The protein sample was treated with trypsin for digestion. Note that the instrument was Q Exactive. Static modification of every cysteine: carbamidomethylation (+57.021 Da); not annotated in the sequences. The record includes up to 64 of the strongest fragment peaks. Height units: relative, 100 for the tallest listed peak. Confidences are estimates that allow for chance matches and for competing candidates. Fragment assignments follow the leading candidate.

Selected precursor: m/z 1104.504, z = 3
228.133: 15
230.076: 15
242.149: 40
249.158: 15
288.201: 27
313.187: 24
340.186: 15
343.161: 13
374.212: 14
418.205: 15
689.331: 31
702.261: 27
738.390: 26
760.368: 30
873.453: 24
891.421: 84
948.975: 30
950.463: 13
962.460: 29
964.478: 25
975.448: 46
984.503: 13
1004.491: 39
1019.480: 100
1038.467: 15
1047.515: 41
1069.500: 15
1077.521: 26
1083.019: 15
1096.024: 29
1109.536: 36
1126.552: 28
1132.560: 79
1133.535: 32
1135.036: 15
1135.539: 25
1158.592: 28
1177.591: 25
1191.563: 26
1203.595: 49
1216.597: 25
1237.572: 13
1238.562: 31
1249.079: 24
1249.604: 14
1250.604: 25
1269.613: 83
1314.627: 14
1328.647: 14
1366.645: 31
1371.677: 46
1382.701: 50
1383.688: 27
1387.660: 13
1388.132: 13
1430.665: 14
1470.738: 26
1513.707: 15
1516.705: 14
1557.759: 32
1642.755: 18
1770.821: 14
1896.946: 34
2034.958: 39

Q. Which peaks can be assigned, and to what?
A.
374.212: y3 +AQR
689.331: y5 +WE
760.368: y6 +A
873.453: y7 +L
1004.491: y8 +M
1132.560: y9 +Q
1269.613: y10 +H
1382.701: y11 +I
1077.521: y18^2
1135.036: y19^2 +D
1191.563: y20^2 +I
1249.079: y21^2 +D
228.133: b2 +LN
343.161: b3 +D
702.261: b6 +DED
1135.539: y19^2 M+1

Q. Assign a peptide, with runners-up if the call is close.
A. LNDDEDIDIDNITDNDVIHQMLAWEAQR
Probability: 99%

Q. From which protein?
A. VWFA domain-containing protein (DPMN_113923, A0A9D4KJ73), residues 342 to 369.

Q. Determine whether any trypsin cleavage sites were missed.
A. None present.